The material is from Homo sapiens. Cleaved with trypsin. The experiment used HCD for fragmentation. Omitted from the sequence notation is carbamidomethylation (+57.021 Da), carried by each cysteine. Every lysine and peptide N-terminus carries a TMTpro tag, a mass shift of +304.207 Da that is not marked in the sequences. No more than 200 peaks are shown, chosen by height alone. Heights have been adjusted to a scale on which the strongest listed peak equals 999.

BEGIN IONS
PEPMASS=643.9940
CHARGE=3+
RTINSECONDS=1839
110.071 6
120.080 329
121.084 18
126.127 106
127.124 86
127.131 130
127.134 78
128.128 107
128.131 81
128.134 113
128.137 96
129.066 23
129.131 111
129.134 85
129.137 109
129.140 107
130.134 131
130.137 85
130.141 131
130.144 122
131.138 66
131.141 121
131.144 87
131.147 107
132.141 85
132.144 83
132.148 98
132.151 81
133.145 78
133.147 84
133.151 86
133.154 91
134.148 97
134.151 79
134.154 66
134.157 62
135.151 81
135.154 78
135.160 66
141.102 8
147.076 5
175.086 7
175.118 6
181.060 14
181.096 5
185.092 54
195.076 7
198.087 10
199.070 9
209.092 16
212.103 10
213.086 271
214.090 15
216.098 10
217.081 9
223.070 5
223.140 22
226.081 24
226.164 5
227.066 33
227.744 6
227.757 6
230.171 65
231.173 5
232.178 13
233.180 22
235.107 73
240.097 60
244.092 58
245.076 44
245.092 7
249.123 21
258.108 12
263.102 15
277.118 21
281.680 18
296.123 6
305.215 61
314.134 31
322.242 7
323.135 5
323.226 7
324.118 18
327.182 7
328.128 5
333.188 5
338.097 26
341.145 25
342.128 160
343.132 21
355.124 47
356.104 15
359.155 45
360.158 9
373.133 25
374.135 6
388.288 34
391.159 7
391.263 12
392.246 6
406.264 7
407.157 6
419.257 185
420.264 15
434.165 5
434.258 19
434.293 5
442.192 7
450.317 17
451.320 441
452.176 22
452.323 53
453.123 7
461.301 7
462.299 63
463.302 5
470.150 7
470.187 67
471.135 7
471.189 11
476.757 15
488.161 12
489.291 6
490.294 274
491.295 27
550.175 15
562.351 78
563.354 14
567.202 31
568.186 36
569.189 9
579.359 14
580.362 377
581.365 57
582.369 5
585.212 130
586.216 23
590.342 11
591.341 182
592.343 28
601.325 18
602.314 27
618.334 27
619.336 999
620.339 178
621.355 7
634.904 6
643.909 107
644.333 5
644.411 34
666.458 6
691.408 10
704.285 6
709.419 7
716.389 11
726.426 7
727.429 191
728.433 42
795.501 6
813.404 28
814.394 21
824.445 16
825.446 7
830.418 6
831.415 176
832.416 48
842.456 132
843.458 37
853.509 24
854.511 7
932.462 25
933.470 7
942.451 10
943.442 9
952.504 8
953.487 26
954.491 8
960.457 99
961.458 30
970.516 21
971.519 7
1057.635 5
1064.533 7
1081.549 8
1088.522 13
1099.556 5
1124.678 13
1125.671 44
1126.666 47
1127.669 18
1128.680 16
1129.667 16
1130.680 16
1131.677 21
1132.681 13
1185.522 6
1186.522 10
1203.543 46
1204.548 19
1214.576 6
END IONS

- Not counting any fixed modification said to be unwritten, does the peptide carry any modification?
  No, none to report.

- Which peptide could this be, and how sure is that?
  NAEPDEQDFEK (prob. 0.99)

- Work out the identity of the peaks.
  [(451.320, "y1"), (226.164, "y1^2"), (580.362, "y2"), (727.429, "y3"), (842.456, "y4"), (970.516, "y5"), (1099.556, "y6"), (1214.576, "y7"), (419.257, "b1"), (490.294, "b2"), (619.336, "b3"), (716.389, "b4"), (831.415, "b5"), (960.457, "b6"), (1088.522, "b7"), (1203.543, "b8"), (434.293, "y1-NH3"), (562.351, "y2-H2O"), (281.680, "y2-H2O^2"), (709.419, "y3-H2O"), (824.445, "y4-H2O"), (952.504, "y5-H2O"), (953.487, "y5-NH3"), (476.757, "y5-H2O^2"), (1081.549, "y6-H2O"), (601.325, "b3-H2O"), (602.314, "b3-NH3"), (813.404, "b5-H2O"), (814.394, "b5-NH3"), (942.451, "b6-H2O"), (1185.522, "b8-H2O"), (1186.522, "b8-NH3"), (391.263, "a1"), (462.299, "a2"), (591.341, "a3"), (932.462, "a6"), (185.092, "int(PD-CO)"), (213.086, "int(PD)"), (216.098, "int(QD-CO)"), (217.081, "int(DE-CO)"), (227.066, "int(DE-H2O)"), (235.107, "int(DF-CO)"), (240.097, "int(EQ-H2O)"), (244.092, "int(QD)"), (245.076, "int(DE)"), (249.123, "int(FE-CO)"), (258.108, "int(EQ)"), (263.102, "int(DF)"), (277.118, "int(FE)"), (324.118, "int(EPD-H2O)"), (342.128, "int(EPD)"), (355.124, "int(DEQ-H2O)"), (373.133, "int(DEQ)"), (391.159, "int(QDF)"), (470.187, "int(PDEQ)"), (488.161, "int(DEQD)"), (585.212, "int(PDEQD)"), (120.080, "immonium F"), (305.215, "intact tag"), (126.127, "tag reporter"), (127.124, "tag reporter"), (127.131, "tag reporter"), (127.134, "tag reporter"), (128.128, "tag reporter"), (128.131, "tag reporter"), (128.134, "tag reporter"), (128.137, "tag reporter"), (129.131, "tag reporter"), (129.134, "tag reporter"), (129.137, "tag reporter"), (129.140, "tag reporter"), (130.134, "tag reporter"), (130.137, "tag reporter"), (130.141, "tag reporter"), (130.144, "tag reporter"), (131.138, "tag reporter"), (131.141, "tag reporter"), (131.144, "tag reporter"), (131.147, "tag reporter"), (132.141, "tag reporter"), (132.144, "tag reporter"), (132.148, "tag reporter"), (132.151, "tag reporter"), (133.145, "tag reporter"), (133.147, "tag reporter"), (133.151, "tag reporter"), (133.154, "tag reporter"), (134.148, "tag reporter"), (134.151, "tag reporter"), (134.154, "tag reporter"), (134.157, "tag reporter"), (135.151, "tag reporter"), (135.154, "tag reporter"), (135.160, "tag reporter"), (121.084, "immonium F+i"), (214.090, "int(PD)+i"), (343.132, "int(EPD)+i"), (374.135, "int(DEQ)+i"), (420.264, "b1+i"), (452.323, "y1+i"), (463.302, "a2+i"), (471.189, "int(PDEQ)+i"), (491.295, "b2+i"), (563.354, "y2-H2O+i"), (581.365, "y2+i"), (582.369, "y2+2i"), (586.216, "int(PDEQD)+i"), (592.343, "a3+i"), (620.339, "b3+i"), (728.433, "y3+i"), (825.446, "y4-H2O+i"), (832.416, "b5+i"), (843.458, "y4+i"), (933.470, "a6+i"), (954.491, "y5-NH3+i"), (961.458, "b6+i"), (971.519, "y5+i"), (1204.548, "b8+i")]